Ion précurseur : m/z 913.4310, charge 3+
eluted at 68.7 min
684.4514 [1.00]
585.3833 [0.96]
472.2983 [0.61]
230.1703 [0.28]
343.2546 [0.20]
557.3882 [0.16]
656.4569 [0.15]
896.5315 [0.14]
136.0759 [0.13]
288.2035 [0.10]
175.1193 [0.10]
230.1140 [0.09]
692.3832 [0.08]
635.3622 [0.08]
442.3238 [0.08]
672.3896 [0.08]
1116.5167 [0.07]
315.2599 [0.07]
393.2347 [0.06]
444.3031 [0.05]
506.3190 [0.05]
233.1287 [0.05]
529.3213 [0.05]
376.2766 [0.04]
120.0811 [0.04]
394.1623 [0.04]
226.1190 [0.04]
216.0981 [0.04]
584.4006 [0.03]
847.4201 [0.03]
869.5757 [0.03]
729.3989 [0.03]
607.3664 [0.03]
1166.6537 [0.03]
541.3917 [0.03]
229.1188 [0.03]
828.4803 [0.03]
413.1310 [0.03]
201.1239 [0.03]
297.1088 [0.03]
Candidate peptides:
1. (tmt)-NQISVGSC(cam)SEVTMPGDITDDDLR (90%)
Mods: a TMT 6/10/11-plex tag on the N-terminus and carbamidomethylation on C8; Molecular formula: C108[13C]4H185N30[15N]O44S2; Error: -0.9 ppm; Intensity explained: 13%; Cleavages seen: 6 of 22
Marked peaks: 175.1193 y1 | 230.1703 tag ion | 288.2035 y2 | 672.3896 b4 | 828.4803 b6 | 847.4201 y7 | 1116.5167 y10

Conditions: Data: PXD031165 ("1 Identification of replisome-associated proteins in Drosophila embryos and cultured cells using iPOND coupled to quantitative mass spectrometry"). Taxon: Drosophila melanogaster. Experimental condition: extract: iPOND streptavidin pull-down of EdU-labelled nascent chromatin; multiplexed conditions: EdU pulse and thymidine chase replicates. Protease: trypsin. Fragmentation was done with HCD.